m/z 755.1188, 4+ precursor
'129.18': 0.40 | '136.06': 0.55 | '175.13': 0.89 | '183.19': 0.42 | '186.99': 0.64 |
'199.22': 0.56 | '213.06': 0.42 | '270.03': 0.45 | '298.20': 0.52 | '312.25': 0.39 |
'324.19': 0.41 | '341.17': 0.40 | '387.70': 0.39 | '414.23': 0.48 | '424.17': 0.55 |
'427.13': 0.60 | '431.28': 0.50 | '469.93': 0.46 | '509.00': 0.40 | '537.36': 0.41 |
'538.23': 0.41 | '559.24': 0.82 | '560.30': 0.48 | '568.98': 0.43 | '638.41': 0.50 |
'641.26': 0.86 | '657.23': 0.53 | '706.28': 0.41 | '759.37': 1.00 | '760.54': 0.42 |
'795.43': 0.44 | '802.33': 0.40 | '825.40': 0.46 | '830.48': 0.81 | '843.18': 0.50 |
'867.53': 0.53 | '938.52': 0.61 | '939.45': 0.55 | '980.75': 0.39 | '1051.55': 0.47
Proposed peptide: no reliable match

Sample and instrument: The analysed material came from Mus musculus. Data were collected on Orbitrap Fusion Lumos. Expect fragment mass errors of up to 0.5 m/z.